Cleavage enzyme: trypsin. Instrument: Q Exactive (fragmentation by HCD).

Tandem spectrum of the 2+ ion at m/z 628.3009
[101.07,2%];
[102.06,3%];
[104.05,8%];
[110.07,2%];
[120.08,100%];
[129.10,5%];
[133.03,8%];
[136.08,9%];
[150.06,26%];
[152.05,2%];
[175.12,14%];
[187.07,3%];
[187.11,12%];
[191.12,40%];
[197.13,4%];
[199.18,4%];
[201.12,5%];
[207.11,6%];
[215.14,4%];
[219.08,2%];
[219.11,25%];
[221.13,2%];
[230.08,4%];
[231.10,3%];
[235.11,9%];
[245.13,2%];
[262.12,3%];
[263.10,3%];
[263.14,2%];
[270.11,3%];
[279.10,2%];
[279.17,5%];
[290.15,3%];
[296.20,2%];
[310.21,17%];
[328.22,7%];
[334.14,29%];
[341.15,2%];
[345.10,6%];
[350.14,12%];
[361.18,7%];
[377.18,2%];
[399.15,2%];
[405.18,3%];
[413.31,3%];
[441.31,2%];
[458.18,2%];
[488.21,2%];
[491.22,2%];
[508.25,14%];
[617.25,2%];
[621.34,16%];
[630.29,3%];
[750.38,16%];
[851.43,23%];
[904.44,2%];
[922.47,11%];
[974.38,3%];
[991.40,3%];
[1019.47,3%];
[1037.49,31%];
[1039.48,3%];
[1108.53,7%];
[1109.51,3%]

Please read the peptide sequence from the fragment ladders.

With m/z 628.3009 and charge 2+, the precursor has a neutral mass of 1254.587 Da.

From the C-terminus, the y series, with water plus one proton (19.018) as its origin:
y1 175.12: +156.10 = R
y2 290.15: +115.03 = D
y3 361.18: +71.03 = A
y4 508.25: +147.07 = F
y5 621.34: +113.09 = L/I
y6 750.38: +129.04 = E
y7 851.43: +101.05 = T
y8 922.47: +71.04 = A
y9 1037.49: +115.02 = D
y10 1108.53: +71.04 = A
Remainder from the last y ion to MH+: 147.06 = F

b series, reading in from the N-terminus, initial value a proton (1.007):
b2 219.11: +218.10 = possibly A + F (order not shown)
b3 334.14: +115.03 = D
b4 405.18: +71.04 = A

Peptide: FADATEIFADR | calculated mass: 1254.588 Da. The masses do not tell L from I, so that choice is not read from the ladders.

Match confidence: 99%
Interpreted peaks: Imm-E = 102.06 | Imm-F = 120.08 | y1+ = 175.12 | int(AD) = 187.07 | a2+ = 191.12 | b2+ = 219.11 | int(TE) = 231.10 | y2+ = 290.15 | b3+ = 334.14 | y3+ = 361.18 | a4+ = 377.18 | b4+ = 405.18 | b5-H2O+ = 488.21 | y4-NH3+ = 491.22 | y4+ = 508.25 | b6-H2O+ = 617.25 | y5+ = 621.34 | y6+ = 750.38 | y7+ = 851.43 | y8+ = 922.47 | y9+ = 1037.49 | y10+ = 1108.53